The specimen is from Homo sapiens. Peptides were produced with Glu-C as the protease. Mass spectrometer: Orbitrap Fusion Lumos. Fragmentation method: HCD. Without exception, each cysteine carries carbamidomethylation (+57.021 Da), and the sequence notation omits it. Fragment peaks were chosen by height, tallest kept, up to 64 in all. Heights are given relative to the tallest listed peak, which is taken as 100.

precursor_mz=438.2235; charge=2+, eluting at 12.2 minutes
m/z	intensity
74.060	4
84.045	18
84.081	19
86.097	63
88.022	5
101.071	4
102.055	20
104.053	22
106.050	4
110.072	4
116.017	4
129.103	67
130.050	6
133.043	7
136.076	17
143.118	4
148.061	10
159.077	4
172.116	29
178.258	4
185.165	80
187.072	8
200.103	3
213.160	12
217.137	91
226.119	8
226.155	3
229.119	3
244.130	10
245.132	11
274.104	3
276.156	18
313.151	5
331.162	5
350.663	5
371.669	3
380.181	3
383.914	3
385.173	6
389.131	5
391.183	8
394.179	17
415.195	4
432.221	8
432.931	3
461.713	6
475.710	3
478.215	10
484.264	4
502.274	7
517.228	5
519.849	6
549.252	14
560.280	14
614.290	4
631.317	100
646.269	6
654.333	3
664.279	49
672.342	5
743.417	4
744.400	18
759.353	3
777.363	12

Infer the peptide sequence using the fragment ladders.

The precursor sits at m/z 438.2235 with charge 2+, so the neutral mass is 874.432 Da.

For the y series, read from the C-terminus and start from water plus a proton (19.018):
y1 148.061: +129.043 = E
y3 432.221: +284.160 = a gap consistent with Q + R
y4 560.280: +128.059 = Q
y5 631.317: +71.037 = A
y6 744.400: +113.083 = L/I
Whole peptide (MH+) minus the last y ion: 131.04 = M

Together the steps give MLAQ<284.160>E, with each open stretch written as its mass. Mass does not tell L from I, so L stands for either.

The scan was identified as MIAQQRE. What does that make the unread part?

Gap 284.160 -> QR (284.160)
Its calculated mass is 874.433 Da, and the precursor gives 874.432.

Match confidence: 0.99
Matched peaks: immonium E-H2O = 84.045 | immonium L/I = 86.097 | immonium Q = 101.071 | immonium E = 102.055 | immonium M = 104.053 | y1-H2O = 130.050 | y1 = 148.061 | a2 = 217.137 | b2 = 245.132 | y3-NH3 = 415.195 | y3 = 432.221 | internal AQQR = 484.264 | y4 = 560.280 | y5-NH3 = 614.290 | y5 = 631.317 | y6 = 744.400